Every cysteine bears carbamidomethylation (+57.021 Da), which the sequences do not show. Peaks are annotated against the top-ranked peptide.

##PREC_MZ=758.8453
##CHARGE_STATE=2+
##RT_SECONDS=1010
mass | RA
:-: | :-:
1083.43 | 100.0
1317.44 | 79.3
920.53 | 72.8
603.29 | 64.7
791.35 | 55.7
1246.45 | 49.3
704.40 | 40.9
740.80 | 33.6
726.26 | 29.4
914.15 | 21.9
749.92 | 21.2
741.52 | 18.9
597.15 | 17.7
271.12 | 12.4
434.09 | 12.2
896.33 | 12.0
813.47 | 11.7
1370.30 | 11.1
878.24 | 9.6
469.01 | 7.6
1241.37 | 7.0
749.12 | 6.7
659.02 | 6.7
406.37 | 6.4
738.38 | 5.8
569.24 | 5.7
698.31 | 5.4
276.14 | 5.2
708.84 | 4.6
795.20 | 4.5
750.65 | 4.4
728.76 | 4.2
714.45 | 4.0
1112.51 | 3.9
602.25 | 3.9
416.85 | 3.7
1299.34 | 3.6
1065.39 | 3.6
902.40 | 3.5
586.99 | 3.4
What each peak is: 271.12: b(3)+ | 276.14: y(2)+ | 434.09: b(4)+ | 569.24: a(5)+ | 597.15: b(5)+ | 603.29: y(5)+ | 698.31: a(6)+ | 704.40: y(6)+ | 714.45: y(12)-H2O++ | 726.26: b(6)+ | 749.92: precursor-H2O++ | 791.35: y(7)+ | 795.20: b(7)-H2O+ | 813.47: b(7)+ | 896.33: b(8)-H2O+ | 902.40: y(8)-H2O+ | 914.15: b(8)+ | 920.53: y(8)+ | 1065.39: y(9)-H2O+ | 1083.43: y(9)+ | 1112.51: b(10)+ | 1241.37: b(11)+ | 1246.45: y(10)+ | 1299.34: y(11)-H2O+ | 1317.44: y(11)+ | 1370.30: b(12)+
Peptide call: AQAYYESTPTEEK
Confidence: very high, 99%
PTMs: none
Calculated monoisotopic mass: 1515.6729 Da
Error: +2.1 ppm
Order taken from the database: A1-Q2, P9-T10

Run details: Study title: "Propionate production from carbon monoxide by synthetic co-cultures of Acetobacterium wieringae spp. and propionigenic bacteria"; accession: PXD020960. Species listed for the study: Acetobacterium wieringae and Anaerotignum neopropionicum DSM 3847. Recorded for this sample: strain: Acetobacterium wieringae strain JM + Anaerotignum neopropionicum DSM 3847; material: cell pellet; treatment: carbon monoxide with 20 mM acetate; medium: basal medium with 1 mM formate, 0.1 g/L yeast extract, 20 mM acetate, CO/N2/CO2 (50:30:20) headspace; time: day 15; extract: SDS lysate, in-gel trypsin digest; fraction: gel slice 2. The proteins underwent trypsin digestion. The spectra come from LTQ Orbitrap, and fragmentation was by CID. Fragments were measured at unit resolution, so match them within 0.5 m/z.